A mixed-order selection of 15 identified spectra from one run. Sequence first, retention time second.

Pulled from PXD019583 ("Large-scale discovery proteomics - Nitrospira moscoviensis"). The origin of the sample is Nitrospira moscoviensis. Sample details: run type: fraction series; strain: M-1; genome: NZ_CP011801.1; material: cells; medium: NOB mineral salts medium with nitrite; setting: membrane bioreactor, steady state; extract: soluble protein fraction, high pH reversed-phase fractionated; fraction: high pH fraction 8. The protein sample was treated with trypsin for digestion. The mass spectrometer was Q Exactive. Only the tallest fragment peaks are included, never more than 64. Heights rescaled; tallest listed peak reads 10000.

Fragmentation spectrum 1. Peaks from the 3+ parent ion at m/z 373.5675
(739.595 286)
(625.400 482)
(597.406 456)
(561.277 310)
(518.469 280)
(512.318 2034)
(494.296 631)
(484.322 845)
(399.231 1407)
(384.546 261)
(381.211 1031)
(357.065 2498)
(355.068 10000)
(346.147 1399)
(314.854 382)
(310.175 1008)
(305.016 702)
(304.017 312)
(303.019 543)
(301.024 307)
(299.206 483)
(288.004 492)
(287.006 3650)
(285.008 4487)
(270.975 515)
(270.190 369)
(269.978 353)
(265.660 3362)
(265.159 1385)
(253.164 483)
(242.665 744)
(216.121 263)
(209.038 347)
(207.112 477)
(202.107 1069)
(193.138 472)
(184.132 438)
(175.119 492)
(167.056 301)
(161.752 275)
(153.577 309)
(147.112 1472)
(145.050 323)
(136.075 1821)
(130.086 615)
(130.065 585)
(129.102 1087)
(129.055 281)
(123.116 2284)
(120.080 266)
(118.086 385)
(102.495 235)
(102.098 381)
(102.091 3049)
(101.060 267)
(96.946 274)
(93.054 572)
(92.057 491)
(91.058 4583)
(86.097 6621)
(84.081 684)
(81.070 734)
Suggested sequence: IRELILAYK - 99%
What each peak is: 147.112 -> y1 | 310.175 -> y2 | 381.211 -> y3 | 494.296 -> y4 | 270.190 -> b2 | 399.231 -> b3 | 512.318 -> b4 | 625.400 -> b5 | 129.102 -> y1-H2O | 130.086 -> y1-NH3 | 253.164 -> b2-NH3 | 484.322 -> a4 | 597.406 -> a5 | 84.081 -> Imm-K-NH3 | 86.097 -> Imm-L/I | 136.075 -> Imm-Y
RT (min): 44.0

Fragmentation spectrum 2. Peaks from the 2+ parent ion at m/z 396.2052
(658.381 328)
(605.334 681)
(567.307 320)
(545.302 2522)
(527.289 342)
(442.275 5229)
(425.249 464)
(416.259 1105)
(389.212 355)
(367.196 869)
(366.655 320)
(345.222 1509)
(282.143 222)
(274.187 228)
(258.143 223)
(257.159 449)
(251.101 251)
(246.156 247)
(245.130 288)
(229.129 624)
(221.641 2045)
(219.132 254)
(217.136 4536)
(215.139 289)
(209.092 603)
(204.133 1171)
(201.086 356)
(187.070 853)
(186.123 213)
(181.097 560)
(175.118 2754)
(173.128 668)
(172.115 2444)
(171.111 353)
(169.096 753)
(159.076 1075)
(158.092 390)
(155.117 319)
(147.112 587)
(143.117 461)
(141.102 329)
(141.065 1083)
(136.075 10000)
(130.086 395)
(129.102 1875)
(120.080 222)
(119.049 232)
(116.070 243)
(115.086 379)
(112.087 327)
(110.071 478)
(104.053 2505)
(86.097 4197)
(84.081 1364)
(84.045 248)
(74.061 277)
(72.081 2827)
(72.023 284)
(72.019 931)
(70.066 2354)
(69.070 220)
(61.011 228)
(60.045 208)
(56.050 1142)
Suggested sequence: ADYPAVR - 99%
What each peak is: 175.118 -> y1 | 274.187 -> y2 | 345.222 -> y3 | 442.275 -> y4 | 221.641 -> y4 2+ | 605.334 -> y5 | 187.070 -> b2 | 158.092 -> y1-NH3 | 257.159 -> y2-NH3 | 425.249 -> y4-NH3 | 159.076 -> a2 | 141.102 -> internal PA-CO | 143.117 -> internal AV-CO | 169.096 -> internal PA | 171.111 -> internal AV | 70.066 -> Imm-P | 72.081 -> Imm-V | 112.087 -> Imm-R-NH3 | 136.075 -> Imm-Y
RT (min): 19.6

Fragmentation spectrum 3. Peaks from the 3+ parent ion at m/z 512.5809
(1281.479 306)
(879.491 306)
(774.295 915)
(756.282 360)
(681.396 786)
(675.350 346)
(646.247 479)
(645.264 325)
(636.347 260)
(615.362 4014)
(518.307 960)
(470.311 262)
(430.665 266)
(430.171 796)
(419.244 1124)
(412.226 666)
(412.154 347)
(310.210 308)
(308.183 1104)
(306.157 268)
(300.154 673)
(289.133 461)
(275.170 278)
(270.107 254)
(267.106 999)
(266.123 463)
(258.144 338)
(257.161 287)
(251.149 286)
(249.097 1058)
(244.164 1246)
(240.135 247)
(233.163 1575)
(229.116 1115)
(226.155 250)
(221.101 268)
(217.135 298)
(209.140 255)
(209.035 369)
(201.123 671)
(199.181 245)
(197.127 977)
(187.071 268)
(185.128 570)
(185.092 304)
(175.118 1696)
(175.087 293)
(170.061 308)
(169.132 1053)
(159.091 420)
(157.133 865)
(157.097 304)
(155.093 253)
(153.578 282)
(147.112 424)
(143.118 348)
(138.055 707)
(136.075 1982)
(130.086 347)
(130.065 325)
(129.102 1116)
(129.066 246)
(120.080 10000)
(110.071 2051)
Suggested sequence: EHYTDQFPVIMR - 99%
What each peak is: 175.118 -> y1 | 306.157 -> y2 | 419.244 -> y3 | 518.307 -> y4 | 615.362 -> y5 | 308.183 -> y5 2+ | 267.106 -> b2 | 430.171 -> b3 | 646.247 -> b5 | 774.295 -> b6 | 289.133 -> y2-NH3 | 251.149 -> y4-NH3 2+ | 249.097 -> b2-H2O | 412.154 -> b3-H2O | 756.282 -> b6-H2O | 169.132 -> internal PV-CO | 197.127 -> internal PV | 310.210 -> internal PVI | 110.071 -> Imm-H | 120.080 -> Imm-F | 136.075 -> Imm-Y
RT (min): 58.1

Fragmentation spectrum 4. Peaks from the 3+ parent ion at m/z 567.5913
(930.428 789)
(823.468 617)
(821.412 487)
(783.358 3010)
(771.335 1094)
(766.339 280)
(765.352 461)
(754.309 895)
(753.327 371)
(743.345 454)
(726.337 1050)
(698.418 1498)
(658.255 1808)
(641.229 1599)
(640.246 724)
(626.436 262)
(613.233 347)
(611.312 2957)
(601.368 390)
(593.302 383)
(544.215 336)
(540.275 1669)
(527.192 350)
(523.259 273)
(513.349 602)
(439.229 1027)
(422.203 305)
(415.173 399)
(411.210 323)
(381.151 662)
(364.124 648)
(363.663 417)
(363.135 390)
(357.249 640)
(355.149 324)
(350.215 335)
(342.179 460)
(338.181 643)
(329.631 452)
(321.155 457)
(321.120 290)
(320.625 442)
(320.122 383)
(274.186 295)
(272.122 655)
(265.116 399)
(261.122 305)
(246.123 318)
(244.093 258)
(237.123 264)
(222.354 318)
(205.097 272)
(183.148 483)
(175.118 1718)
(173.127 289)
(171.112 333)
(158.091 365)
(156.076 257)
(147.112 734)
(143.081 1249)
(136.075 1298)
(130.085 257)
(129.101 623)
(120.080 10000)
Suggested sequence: QDHYNIFGDATTYR - 99%
What each peak is: 175.118 -> y1 | 338.181 -> y2 | 439.229 -> y3 | 540.275 -> y4 | 611.312 -> y5 | 726.337 -> y6 | 783.358 -> y7 | 930.428 -> y8 | 244.093 -> b2 | 381.151 -> b3 | 544.215 -> b4 | 658.255 -> b5 | 329.631 -> b5 2+ | 771.335 -> b6 | 158.091 -> y1-NH3 | 321.155 -> y2-NH3 | 422.203 -> y3-NH3 | 593.302 -> y5-H2O | 765.352 -> y7-H2O | 766.339 -> y7-NH3 | 363.135 -> b3-H2O | 364.124 -> b3-NH3 | 527.192 -> b4-NH3 | 640.246 -> b5-H2O | 641.229 -> b5-NH3 | 320.625 -> b5-H2O 2+ | 321.120 -> b5-NH3 2+ | 753.327 -> b6-H2O | 754.309 -> b6-NH3 | 743.345 -> a6 | 205.097 -> internal FG | 237.123 -> internal TY-CO | 265.116 -> internal TY | 320.122 -> internal FGD | 415.173 -> internal HYN | 120.080 -> Imm-F | 136.075 -> Imm-Y
RT (min): 56.3

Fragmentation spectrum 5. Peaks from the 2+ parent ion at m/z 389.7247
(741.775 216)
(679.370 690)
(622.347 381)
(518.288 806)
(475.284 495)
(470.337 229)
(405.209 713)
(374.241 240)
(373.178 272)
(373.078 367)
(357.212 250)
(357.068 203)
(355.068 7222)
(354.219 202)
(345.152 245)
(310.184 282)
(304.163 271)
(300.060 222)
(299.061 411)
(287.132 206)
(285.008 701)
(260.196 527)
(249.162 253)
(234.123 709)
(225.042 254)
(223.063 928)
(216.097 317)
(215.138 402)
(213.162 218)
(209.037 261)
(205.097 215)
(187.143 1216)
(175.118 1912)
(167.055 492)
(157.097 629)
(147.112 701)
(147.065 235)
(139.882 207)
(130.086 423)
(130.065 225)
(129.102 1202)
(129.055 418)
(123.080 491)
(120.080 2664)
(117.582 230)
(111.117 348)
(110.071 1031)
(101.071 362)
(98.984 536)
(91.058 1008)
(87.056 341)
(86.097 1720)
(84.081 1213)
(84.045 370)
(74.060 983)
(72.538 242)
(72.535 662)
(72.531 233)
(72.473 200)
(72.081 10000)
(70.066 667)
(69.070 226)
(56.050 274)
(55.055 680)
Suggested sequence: VGFTNLK - 99%
What each peak is: 147.112 -> y1 | 260.196 -> y2 | 374.241 -> y3 | 475.284 -> y4 | 622.347 -> y5 | 679.370 -> y6 | 157.097 -> b2 | 304.163 -> b3 | 405.209 -> b4 | 130.086 -> y1-NH3 | 357.212 -> y3-NH3 | 129.102 -> a2 | 205.097 -> internal GF | 216.097 -> internal TN | 72.081 -> Imm-V | 74.060 -> Imm-T | 84.081 -> Imm-K-NH3 | 86.097 -> Imm-L/I | 87.056 -> Imm-N | 120.080 -> Imm-F
RT (min): 28.9

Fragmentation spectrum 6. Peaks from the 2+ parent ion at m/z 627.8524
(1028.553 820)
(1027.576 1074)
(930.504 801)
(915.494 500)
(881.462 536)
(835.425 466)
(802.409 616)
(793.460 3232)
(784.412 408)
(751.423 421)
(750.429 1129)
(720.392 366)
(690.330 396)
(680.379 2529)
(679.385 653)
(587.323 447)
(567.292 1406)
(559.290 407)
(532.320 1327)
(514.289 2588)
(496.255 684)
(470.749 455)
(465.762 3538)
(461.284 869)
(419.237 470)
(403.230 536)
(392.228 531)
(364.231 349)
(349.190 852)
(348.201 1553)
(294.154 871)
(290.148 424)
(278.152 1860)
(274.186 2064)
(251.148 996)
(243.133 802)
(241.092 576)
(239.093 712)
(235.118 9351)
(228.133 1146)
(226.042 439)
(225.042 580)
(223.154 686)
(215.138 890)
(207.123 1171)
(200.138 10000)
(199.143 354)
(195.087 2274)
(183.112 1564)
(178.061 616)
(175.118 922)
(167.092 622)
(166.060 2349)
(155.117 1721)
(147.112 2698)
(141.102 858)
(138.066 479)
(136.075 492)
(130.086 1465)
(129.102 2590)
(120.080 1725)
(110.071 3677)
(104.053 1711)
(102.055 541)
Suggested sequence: NIPHIIAFAMK - 99%
What each peak is: 147.112 -> y1 | 278.152 -> y2 | 349.190 -> y3 | 496.255 -> y4 | 567.292 -> y5 | 680.379 -> y6 | 793.460 -> y7 | 465.762 -> y8 2+ | 1027.576 -> y9 | 514.289 -> y9 2+ | 228.133 -> b2 | 129.102 -> y1-H2O | 130.086 -> y1-NH3 | 200.138 -> a2 | 207.123 -> internal PH-CO | 223.154 -> internal HI-CO | 235.118 -> internal PH | 251.148 -> internal HI | 290.148 -> internal AFA | 348.201 -> internal IPH | 364.231 -> internal HII | 403.230 -> internal IAFA | 461.284 -> internal IPHI | 532.320 -> internal PHIIA | 679.385 -> internal PHIIAF | 104.053 -> Imm-M | 110.071 -> Imm-H | 120.080 -> Imm-F
RT (min): 62.4

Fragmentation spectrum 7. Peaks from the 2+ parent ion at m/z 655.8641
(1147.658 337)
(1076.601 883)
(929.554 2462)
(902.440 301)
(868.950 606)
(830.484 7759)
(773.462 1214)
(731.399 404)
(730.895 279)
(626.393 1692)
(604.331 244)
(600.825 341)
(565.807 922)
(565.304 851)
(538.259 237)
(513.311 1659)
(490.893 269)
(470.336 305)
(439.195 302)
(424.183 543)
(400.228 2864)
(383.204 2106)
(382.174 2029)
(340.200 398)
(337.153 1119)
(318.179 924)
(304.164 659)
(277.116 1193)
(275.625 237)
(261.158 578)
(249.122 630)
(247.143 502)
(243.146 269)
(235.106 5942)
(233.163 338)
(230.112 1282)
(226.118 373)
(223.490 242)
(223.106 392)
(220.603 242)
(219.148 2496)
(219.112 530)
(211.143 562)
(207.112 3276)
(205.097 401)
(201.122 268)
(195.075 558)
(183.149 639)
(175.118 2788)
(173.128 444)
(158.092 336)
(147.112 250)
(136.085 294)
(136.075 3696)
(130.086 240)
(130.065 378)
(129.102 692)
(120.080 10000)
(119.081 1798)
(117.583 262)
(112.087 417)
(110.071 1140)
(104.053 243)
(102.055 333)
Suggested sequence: YAFVGFLLPGAR - 99%
What each peak is: 175.118 -> y1 | 400.228 -> y4 | 513.311 -> y5 | 626.393 -> y6 | 773.462 -> y7 | 830.484 -> y8 | 929.554 -> y9 | 1147.658 -> y11 | 235.106 -> b2 | 382.174 -> b3 | 538.259 -> b5 | 158.092 -> y1-NH3 | 383.204 -> y4-NH3 | 207.112 -> a2 | 183.149 -> internal LP-CO | 205.097 -> internal GF | 211.143 -> internal LP | 219.112 -> internal AF | 219.148 -> internal FV-CO | 226.118 -> internal PGA | 233.163 -> internal FL-CO | 247.143 -> internal FV | 261.158 -> internal FL | 304.164 -> internal FVG | 318.179 -> internal AFV | 112.087 -> Imm-R-NH3 | 120.080 -> Imm-F | 136.075 -> Imm-Y
RT (min): 91.9

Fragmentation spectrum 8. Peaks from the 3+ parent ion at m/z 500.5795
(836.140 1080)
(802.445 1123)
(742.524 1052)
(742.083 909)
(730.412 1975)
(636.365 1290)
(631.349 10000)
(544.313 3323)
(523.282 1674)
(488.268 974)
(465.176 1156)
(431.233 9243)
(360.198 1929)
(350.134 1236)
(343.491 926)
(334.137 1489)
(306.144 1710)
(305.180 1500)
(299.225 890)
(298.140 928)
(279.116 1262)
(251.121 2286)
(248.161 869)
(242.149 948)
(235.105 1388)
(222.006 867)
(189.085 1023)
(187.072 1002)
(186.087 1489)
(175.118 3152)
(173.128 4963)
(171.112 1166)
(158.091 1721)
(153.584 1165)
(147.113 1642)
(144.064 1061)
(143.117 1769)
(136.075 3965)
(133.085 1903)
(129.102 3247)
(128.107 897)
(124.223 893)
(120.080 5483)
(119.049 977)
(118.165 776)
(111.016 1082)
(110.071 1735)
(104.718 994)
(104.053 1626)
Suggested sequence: MFADYAAVSIANAR - 99%
What each peak is: 175.118 -> y1 | 360.198 -> y3 | 431.233 -> y4 | 544.313 -> y5 | 631.349 -> y6 | 730.412 -> y7 | 279.116 -> b2 | 465.176 -> b4 | 158.091 -> y1-NH3 | 251.121 -> a2 | 143.117 -> internal AV-CO | 171.112 -> internal AV | 186.087 -> internal AN | 187.072 -> internal AD | 235.105 -> internal YA | 242.149 -> internal AAV | 306.144 -> internal YAA | 334.137 -> internal FAD | 350.134 -> internal ADY | 104.053 -> Imm-M | 120.080 -> Imm-F | 136.075 -> Imm-Y
RT (min): 70.4

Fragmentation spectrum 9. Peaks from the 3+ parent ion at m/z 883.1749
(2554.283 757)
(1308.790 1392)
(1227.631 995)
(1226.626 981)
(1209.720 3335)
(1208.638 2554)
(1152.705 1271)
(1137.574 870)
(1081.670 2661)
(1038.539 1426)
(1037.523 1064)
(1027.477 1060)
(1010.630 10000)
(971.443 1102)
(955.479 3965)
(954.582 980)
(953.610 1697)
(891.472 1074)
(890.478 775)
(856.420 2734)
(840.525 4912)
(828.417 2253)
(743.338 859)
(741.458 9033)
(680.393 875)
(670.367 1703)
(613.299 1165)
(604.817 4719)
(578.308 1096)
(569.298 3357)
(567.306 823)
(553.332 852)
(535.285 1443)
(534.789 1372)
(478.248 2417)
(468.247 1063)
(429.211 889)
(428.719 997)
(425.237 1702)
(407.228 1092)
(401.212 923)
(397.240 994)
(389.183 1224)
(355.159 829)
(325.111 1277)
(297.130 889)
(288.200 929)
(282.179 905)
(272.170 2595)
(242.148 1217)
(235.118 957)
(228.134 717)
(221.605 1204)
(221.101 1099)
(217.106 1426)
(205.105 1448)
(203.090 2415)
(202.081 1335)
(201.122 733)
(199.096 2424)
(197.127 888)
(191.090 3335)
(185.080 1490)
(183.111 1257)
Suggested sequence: VAAM(ox)PGAELVISAIVGAAGLVPTLAAIR - 99%
What each peak is: 288.200 -> y2 | 741.458 -> y7 | 840.525 -> y8 | 953.610 -> y9 | 1010.630 -> y10 | 1081.670 -> y11 | 1152.705 -> y12 | 1209.720 -> y13 | 1308.790 -> y14 | 242.148 -> b3 | 389.183 -> b4 | 743.338 -> b8 | 856.420 -> b9 | 955.479 -> b10 | 1226.626 -> b13 | 1137.574 -> b12-H2O | 1208.638 -> b13-H2O | 183.111 -> internal IS-H2O | 197.127 -> internal VP | 201.122 -> internal IS | 228.134 -> internal VGA | 355.159 -> internal PGAE | 567.306 -> internal PGAELV | 1227.631 -> b13 13C
RT (min): 107.9

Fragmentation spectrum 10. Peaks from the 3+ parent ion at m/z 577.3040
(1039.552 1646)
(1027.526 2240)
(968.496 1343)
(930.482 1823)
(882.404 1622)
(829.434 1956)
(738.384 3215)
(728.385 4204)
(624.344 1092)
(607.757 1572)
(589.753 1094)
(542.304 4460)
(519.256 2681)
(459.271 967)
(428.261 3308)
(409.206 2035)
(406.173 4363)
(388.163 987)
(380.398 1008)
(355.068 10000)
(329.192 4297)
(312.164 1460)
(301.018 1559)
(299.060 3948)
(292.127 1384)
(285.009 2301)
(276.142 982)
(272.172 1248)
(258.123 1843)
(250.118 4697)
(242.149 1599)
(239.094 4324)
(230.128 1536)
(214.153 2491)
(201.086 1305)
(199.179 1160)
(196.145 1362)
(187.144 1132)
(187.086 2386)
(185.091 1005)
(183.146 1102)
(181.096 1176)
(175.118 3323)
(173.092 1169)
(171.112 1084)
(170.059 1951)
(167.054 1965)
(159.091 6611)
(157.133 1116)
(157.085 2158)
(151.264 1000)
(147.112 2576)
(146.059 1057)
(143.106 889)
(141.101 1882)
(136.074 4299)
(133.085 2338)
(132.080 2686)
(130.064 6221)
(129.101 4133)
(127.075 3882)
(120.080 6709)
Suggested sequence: NYQIIAPTTWNVGPR - 99%
What each peak is: 175.118 -> y1 | 272.172 -> y2 | 329.192 -> y3 | 428.261 -> y4 | 542.304 -> y5 | 728.385 -> y6 | 829.434 -> y7 | 930.482 -> y8 | 1027.526 -> y9 | 406.173 -> b3 | 519.256 -> b4 | 312.164 -> y3-NH3 | 388.163 -> b3-H2O | 250.118 -> a2 | 136.074 -> Imm-Y | 159.091 -> Imm-W
RT (min): 75.4

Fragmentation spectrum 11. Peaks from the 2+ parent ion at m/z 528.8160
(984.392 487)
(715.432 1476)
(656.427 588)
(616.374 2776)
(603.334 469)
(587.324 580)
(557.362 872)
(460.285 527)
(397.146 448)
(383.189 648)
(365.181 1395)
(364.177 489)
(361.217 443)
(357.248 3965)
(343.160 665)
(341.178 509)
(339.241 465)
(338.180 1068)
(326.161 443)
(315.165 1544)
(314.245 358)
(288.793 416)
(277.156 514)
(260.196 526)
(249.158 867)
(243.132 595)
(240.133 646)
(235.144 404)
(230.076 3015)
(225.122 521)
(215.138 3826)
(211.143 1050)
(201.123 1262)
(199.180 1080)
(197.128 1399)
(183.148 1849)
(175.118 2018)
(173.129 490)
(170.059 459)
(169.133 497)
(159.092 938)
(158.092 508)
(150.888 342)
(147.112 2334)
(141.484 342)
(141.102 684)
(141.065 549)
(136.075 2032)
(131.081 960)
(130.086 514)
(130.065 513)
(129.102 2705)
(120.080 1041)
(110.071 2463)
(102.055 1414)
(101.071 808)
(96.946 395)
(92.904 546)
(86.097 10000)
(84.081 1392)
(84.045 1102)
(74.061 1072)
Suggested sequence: ELGTVTVPIK - 99%
What each peak is: 147.112 -> y1 | 260.196 -> y2 | 357.248 -> y3 | 557.362 -> y5 | 656.427 -> y6 | 243.132 -> b2 | 129.102 -> y1-H2O | 130.086 -> y1-NH3 | 225.122 -> b2-H2O | 383.189 -> b4-H2O | 102.055 -> a1 | 215.138 -> a2 | 74.061 -> Imm-T | 84.045 -> Imm-E-H2O | 84.081 -> Imm-K-NH3 | 86.097 -> Imm-L/I
Probably co-isolated: GGDIVGVVSVR (2+), giving 175.118 -> y1 | 230.076 -> b3 | 343.160 -> b4 | 361.217 -> y3 | 460.285 -> y4 | 616.374 -> y6
RT (min): 46.0

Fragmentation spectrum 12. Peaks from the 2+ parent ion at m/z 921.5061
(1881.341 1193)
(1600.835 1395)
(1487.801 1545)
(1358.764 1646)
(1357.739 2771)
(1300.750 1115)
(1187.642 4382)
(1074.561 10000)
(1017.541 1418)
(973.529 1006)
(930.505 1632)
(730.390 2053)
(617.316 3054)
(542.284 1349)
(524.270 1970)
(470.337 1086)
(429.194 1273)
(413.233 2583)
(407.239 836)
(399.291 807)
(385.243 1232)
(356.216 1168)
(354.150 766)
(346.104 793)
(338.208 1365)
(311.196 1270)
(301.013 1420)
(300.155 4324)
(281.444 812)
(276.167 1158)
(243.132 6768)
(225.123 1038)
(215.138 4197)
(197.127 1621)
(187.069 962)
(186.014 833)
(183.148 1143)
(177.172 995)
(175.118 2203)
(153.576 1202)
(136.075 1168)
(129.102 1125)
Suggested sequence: EILEGLLGSSILGFHTR - 99%
What each peak is: 175.118 -> y1 | 276.167 -> y2 | 413.233 -> y3 | 617.316 -> y5 | 730.390 -> y6 | 930.505 -> y8 | 1017.541 -> y9 | 1074.561 -> y10 | 1187.642 -> y11 | 1300.750 -> y12 | 1357.739 -> y13 | 243.132 -> b2 | 356.216 -> b3 | 542.284 -> b5 | 225.123 -> b2-H2O | 338.208 -> b3-H2O | 524.270 -> b5-H2O | 215.138 -> a2 | 187.069 -> internal EG | 300.155 -> internal LEG
RT (min): 97.2

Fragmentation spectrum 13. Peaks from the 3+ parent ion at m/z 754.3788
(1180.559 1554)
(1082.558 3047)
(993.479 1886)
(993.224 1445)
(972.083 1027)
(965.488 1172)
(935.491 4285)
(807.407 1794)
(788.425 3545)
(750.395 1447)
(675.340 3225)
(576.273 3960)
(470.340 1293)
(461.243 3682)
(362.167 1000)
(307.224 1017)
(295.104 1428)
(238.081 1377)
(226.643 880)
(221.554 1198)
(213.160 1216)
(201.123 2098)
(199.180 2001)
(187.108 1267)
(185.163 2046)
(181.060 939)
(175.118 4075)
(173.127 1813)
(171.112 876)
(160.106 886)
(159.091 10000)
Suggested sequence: IVGHQTNGWWFFLVDQASR - 99%
What each peak is: 175.118 -> y1 | 461.243 -> y4 | 576.273 -> y5 | 675.340 -> y6 | 788.425 -> y7 | 935.491 -> y8 | 1082.558 -> y9 | 213.160 -> b2 | 750.395 -> b7 | 807.407 -> b8 | 993.479 -> b9 | 185.163 -> a2 | 965.488 -> a9 | 159.091 -> Imm-W
RT (min): 97.2

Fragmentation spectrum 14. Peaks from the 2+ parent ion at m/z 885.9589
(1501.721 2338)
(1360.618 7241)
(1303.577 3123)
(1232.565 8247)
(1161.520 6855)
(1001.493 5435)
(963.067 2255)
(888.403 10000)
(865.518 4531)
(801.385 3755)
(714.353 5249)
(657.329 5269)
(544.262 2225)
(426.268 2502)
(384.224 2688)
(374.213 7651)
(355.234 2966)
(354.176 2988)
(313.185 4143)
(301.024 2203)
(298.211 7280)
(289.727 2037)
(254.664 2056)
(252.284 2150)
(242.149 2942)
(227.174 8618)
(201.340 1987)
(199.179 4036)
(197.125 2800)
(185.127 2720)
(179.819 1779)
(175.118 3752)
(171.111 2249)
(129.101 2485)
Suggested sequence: ILALGAAC(cam)LSSGPADAQR - 99%
What each peak is: 175.118 -> y1 | 374.213 -> y3 | 657.329 -> y6 | 714.353 -> y7 | 801.385 -> y8 | 888.403 -> y9 | 1001.493 -> y10 | 1161.520 -> y11 | 1232.565 -> y12 | 1360.618 -> y14 | 227.174 -> b2 | 298.211 -> b3 | 199.179 -> a2 | 171.111 -> internal LG | 185.127 -> internal LA | 242.149 -> internal ALG | 313.185 -> internal ALGA | 355.234 -> internal LALG
RT (min): 61.8

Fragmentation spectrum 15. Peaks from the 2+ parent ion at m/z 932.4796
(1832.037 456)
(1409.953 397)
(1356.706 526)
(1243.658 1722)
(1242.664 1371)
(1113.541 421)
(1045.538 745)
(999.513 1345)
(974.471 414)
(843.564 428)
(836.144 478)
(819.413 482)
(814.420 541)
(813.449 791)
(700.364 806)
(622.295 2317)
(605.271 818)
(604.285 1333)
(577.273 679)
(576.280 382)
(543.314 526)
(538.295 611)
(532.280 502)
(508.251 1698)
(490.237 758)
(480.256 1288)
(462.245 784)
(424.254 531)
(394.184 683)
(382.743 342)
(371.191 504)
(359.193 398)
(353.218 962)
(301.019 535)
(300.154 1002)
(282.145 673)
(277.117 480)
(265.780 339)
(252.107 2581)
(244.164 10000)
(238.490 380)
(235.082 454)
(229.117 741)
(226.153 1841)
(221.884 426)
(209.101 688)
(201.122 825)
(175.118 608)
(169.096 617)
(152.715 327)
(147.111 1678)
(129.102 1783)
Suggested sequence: EVAAHNPALAAFELADPK - 99%
What each peak is: 147.111 -> y1 | 244.164 -> y2 | 359.193 -> y3 | 543.314 -> y5 | 819.413 -> y7 | 1242.664 -> y12 | 1356.706 -> y13 | 229.117 -> b2 | 300.154 -> b3 | 371.191 -> b4 | 508.251 -> b5 | 622.295 -> b6 | 1045.538 -> b11 | 129.102 -> y1-H2O | 226.153 -> y2-H2O | 282.145 -> b3-H2O | 490.237 -> b5-H2O | 604.285 -> b6-H2O | 605.271 -> b6-NH3 | 201.122 -> a2 | 480.256 -> a5 | 169.096 -> internal PA | 209.101 -> internal AH | 252.107 -> internal HN | 277.117 -> internal FE | 353.218 -> internal PALA | 394.184 -> internal AAHN | 424.254 -> internal PALAA | 1243.658 -> y12 13C
RT (min): 69.0